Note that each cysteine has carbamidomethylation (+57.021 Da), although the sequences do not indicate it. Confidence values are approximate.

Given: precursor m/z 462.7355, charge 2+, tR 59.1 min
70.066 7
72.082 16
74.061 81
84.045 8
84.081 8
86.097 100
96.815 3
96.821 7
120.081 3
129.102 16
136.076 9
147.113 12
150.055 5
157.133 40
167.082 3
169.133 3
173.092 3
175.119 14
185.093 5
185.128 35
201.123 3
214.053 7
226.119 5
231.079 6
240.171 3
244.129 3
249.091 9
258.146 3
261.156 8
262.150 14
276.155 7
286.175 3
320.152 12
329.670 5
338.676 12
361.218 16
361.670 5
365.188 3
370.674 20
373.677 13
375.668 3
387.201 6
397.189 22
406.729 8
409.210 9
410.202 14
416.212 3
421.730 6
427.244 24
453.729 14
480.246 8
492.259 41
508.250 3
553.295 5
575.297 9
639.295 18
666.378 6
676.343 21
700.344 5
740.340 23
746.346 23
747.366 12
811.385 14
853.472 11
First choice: LATM(ox)MVSR
Assignment confidence: 0.98
Modified residues: oxidation on M4
Chemical formula: C37H69N11O12S2
Precursor error: -0.4 ppm
Intensity explained: 65%
Bond coverage: 7 of 7
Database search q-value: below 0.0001
Neutral mass: 923.456 Da
Interpreted peaks: {"72.08": "immonium V", "74.06": "immonium T", "86.10": "immonium L/I", "157.13": "a2", "173.09": "int(AT)", "175.12": "y1", "185.13": "b2", "231.08": "int(TM(ox)-H2O)", "249.09": "int(TM(ox))", "262.15": "y2", "286.18": "b3", "320.15": "y5++", "338.68": "y6-CH4SO++", "361.22": "y3", "361.67": "y6-H2O++", "370.67": "y6++", "397.19": "y7-H2O++", "453.73": "parent-H2O++", "492.26": "y4", "575.30": "y5-CH4SO", "639.30": "y5", "676.34": "y6-CH4SO", "740.34": "y6", "811.39": "y7"}

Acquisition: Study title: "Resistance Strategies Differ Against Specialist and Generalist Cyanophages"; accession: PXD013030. Sample details: organism: Synechococcus; treatment: cyanophage infection. enzyme=trypsin. Precursors were fragmented using HCD; instrument: Q Exactive.